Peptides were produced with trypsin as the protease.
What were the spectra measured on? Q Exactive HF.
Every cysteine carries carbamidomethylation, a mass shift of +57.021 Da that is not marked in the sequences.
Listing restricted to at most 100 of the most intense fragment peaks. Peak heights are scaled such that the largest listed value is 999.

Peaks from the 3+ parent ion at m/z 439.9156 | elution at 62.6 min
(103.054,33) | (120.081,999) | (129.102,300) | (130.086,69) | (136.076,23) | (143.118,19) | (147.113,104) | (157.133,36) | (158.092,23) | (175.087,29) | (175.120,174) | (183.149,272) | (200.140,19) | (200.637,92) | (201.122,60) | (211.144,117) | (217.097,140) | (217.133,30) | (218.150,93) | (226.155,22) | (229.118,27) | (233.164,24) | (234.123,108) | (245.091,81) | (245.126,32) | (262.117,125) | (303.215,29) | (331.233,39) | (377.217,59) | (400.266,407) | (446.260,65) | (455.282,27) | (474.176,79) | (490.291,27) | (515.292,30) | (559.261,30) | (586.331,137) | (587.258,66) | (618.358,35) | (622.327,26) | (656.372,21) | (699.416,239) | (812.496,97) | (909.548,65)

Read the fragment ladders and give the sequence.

Precursor neutral mass is 1316.725 Da (m/z 439.9156, charge state 3+).

y ions: C-terminus first, starting mass water plus a proton (19.018):
y1 175.120: +156.102 = R
y2 303.215: +128.095 = K
y3 400.266: +97.051 = P
y4 515.292: +115.026 = D
y5 586.331: +71.039 = A
y6 699.416: +113.085 = L/I
y7 812.496: +113.080 = L/I
y8 909.548: +97.052 = P
Interval from the last y ion to the full peptide (MH+): 408.18 = residues left unassigned

What the steps support is (408.18 Da)PLLADPKR; they leave the rest open. L is written for L/I.

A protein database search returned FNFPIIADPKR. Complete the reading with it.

- FNF: calculated 408.180, observed 408.18
Total: 1316.724 Da calculated, 1316.725 Da from the precursor.

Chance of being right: 99%
Fragment ions:
120.081,F immonium
158.092,y1-NH3
175.120,y1
183.149,internal PI-CO
200.637,y3++
211.144,internal PI
217.133,internal FP-CO
226.155,internal PK
234.123,a2
245.091,b2-NH3
245.126,internal FP
262.117,b2
303.215,y2
400.266,y3
455.282,y8++
515.292,y4
586.331,y5
699.416,y6
812.496,y7
909.548,y8